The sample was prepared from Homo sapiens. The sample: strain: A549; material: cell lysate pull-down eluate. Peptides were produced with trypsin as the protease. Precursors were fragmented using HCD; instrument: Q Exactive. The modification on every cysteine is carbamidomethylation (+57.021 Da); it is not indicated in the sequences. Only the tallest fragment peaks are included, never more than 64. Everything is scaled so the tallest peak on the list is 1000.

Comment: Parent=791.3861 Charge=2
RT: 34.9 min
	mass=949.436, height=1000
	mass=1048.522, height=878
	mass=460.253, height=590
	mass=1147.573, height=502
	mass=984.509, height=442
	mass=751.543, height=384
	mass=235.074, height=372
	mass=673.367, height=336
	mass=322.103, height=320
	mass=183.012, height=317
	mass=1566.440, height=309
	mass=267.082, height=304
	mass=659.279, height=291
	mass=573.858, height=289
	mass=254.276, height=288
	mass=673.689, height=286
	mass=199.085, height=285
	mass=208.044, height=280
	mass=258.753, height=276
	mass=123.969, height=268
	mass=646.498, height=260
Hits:
1. ISSM[+15.9949]VVM[+15.9949]ENVGQQK - fairly high, 90%
Elemental formula: C64H112N18O24S2 | Monoisotopic mass: 1580.7538 Da | Error: +2.4 ppm | Intensity explained: 45% | Backbone bonds with an ion: 5 of 13 | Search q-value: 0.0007 | Protein's organism: Homo sapiens
Marked peaks: y8+ (949.436), y9+ (1048.522), y4+ (460.253), y10+ (1147.573), y9-CH4SO+ (984.509), y6+ (673.367)